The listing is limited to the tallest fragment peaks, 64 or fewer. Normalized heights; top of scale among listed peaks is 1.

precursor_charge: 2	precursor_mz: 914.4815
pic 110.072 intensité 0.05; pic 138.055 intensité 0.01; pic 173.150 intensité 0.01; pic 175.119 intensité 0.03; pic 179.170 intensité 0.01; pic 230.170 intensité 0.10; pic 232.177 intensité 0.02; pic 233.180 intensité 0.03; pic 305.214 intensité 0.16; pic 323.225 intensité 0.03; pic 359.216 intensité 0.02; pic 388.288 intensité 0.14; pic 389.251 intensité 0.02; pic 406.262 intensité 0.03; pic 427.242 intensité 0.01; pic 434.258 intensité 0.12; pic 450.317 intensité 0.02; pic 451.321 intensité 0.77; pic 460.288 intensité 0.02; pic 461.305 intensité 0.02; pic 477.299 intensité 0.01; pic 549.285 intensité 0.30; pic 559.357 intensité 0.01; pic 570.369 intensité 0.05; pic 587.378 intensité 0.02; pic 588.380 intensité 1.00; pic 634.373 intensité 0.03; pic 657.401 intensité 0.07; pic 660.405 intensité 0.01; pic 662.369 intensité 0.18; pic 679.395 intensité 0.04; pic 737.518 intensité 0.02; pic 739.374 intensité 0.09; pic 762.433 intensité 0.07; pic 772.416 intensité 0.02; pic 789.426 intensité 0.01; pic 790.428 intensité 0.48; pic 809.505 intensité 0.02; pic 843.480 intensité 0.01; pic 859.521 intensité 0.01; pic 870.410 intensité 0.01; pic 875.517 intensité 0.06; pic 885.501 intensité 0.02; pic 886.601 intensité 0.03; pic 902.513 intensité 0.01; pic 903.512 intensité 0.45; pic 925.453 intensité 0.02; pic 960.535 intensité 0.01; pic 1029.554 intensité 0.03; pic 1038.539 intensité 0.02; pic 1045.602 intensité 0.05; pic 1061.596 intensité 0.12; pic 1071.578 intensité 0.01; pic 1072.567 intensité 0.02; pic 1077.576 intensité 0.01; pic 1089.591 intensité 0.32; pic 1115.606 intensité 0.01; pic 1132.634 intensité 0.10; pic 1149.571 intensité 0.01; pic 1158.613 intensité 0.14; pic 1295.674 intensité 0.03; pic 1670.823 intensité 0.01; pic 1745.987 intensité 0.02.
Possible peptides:
1. [TMTpro]-EDLQLWC[Trioxidation]HK[TMTpro] 90%
Molecular formula: C68[13C]14H128N16[15N]4O24S
Monoisotopic mass: 1826.9482 Da
Share of listed intensity explained: 78%
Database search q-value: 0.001
Protein's organism: Homo sapiens
Neutral mass: 1826.948 Da
Order not shown by the fragments: none
Explained peaks:
pic 110.072 intensité 0.05 (Imm-H); pic 138.055 intensité 0.01 (n/a); pic 173.150 intensité 0.01 (n/a); pic 175.119 intensité 0.03 (n/a); pic 179.170 intensité 0.01 (n/a); pic 230.170 intensité 0.10 (n/a); pic 232.177 intensité 0.02 (n/a); pic 233.180 intensité 0.03 (n/a); pic 305.214 intensité 0.16 (whole tag); pic 323.225 intensité 0.03 (n/a); pic 359.216 intensité 0.02 (n/a); pic 388.288 intensité 0.14 (n/a); pic 389.251 intensité 0.02 (n/a); pic 406.262 intensité 0.03 (a1); pic 427.242 intensité 0.01 (n/a); pic 434.258 intensité 0.12 (b1); pic 450.317 intensité 0.02 (n/a); pic 451.321 intensité 0.77 (y1); pic 460.288 intensité 0.02 (n/a); pic 461.305 intensité 0.02 (n/a); pic 477.299 intensité 0.01 (n/a); pic 549.285 intensité 0.30 (b2); pic 559.357 intensité 0.01 (n/a); pic 570.369 intensité 0.05 (y2-H2O); pic 587.378 intensité 0.02 (n/a); pic 588.380 intensité 1.00 (y2); pic 634.373 intensité 0.03 (a3); pic 657.401 intensité 0.07 (n/a); pic 660.405 intensité 0.01 (n/a); pic 662.369 intensité 0.18 (b3); pic 679.395 intensité 0.04 (n/a); pic 737.518 intensité 0.02 (n/a); pic 739.374 intensité 0.09 (y3); pic 762.433 intensité 0.07 (a4); pic 772.416 intensité 0.02 (b4-H2O); pic 789.426 intensité 0.01 (n/a); pic 790.428 intensité 0.48 (b4); pic 809.505 intensité 0.02 (n/a); pic 843.480 intensité 0.01 (n/a); pic 859.521 intensité 0.01 (n/a); pic 870.410 intensité 0.01 (n/a); pic 875.517 intensité 0.06 (a5); pic 885.501 intensité 0.02 (b5-H2O); pic 886.601 intensité 0.03 (n/a); pic 902.513 intensité 0.01 (n/a); pic 903.512 intensité 0.45 (b5); pic 925.453 intensité 0.02 (y4); pic 960.535 intensité 0.01 (n/a); pic 1029.554 intensité 0.03 (n/a); pic 1038.539 intensité 0.02 (y5); pic 1045.602 intensité 0.05 (n/a); pic 1061.596 intensité 0.12 (a6); pic 1071.578 intensité 0.01 (b6-H2O); pic 1072.567 intensité 0.02 (b6-NH3); pic 1077.576 intensité 0.01 (n/a); pic 1089.591 intensité 0.32 (b6); pic 1115.606 intensité 0.01 (n/a); pic 1132.634 intensité 0.10 (n/a); pic 1149.571 intensité 0.01 (y6-NH3); pic 1158.613 intensité 0.14 (n/a); pic 1295.674 intensité 0.03 (n/a); pic 1670.823 intensité 0.01 (n/a); pic 1745.987 intensité 0.02 (n/a).

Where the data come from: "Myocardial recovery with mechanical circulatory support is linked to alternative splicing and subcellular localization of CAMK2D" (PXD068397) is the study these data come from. Derived from Homo sapiens. Proteins were subjected to digestion with trypsin. Which instrument? Q Exactive HF-X. Where isotope peaks gave a fragment's charge, it was converted to its singly charged m/z.